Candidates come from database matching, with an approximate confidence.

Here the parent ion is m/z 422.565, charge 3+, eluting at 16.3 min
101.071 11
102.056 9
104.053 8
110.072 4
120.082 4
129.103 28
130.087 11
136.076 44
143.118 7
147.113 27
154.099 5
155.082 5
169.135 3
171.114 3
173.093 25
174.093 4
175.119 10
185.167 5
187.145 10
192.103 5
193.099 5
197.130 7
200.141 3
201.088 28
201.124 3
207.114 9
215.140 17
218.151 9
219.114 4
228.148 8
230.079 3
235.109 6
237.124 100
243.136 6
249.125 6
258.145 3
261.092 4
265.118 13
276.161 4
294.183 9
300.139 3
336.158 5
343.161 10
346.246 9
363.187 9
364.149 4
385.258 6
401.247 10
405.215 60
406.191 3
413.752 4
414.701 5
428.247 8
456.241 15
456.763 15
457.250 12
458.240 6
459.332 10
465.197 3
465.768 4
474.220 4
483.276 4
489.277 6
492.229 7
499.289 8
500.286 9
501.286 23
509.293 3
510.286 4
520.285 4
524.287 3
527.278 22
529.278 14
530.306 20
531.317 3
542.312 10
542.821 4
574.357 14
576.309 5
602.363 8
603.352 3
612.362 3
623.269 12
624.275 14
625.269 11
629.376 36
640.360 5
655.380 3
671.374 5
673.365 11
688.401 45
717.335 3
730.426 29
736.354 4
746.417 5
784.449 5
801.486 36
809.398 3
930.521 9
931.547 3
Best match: TYAEINDLKAK (99%)
Modified residues: none
Molecular formula: C56H92N14O19
Monoisotopic mass: 1264.6663 Da
Intensity explained: 42%
Backbone bonds with an ion: 9 of 10
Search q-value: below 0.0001
Protein match: Phosphoserine phosphatase (MMP0542, Q6LZT1)
Location: 178-188
Observed mass: 1264.673 Da
Order not fixed by the main ion series: T1-Y2
What each peak is:
ion	m/z
y1+ +K	147.113
y2+ +A	218.151
y3+ +K	346.246
y4+ +L	459.332
y5+ +D	574.357
y6+ +N	688.401
y7+ +I	801.486
y7++	401.247
y8+ +E	930.521
y8++	465.768
y9++ +A	501.286
b2+ +TY	265.118
b3+ +A	336.158
b4+ +E	465.197
y1-H2O+	129.103
y1-NH3+	130.087
y2-H2O+	200.141
y2-NH3+	201.124
y6-NH3+	671.374
y8-H2O++	456.763
y8-NH3++	457.250
a2+	237.124
IND internal	343.161
YAE internal	364.149
Imm-E	102.056
Imm-Y	136.076
Likely interfering peptide: RAPMAIMESEK (3+, m/z 421.55): b2+ 228.148, y3+ 363.187, b4+ 456.241, y4+ 492.229, b5+ 527.278, y5+ 623.269, b6+ 640.360, y6+ 736.354

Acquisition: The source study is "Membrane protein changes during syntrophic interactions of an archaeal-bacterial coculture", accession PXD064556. Species in the dataset: Nitratidesulfovibrio vulgaris str. Hildenborough and Methanococcus maripaludis S2. Sample conditions: material: whole cells; medium: CCMA medium, anaerobic, 37 °C; time: stationary phase. The peptides result from digestion with trypsin. Tandem mass spectra were obtained on Orbitrap Exploris 480 by means of HCD fragmentation.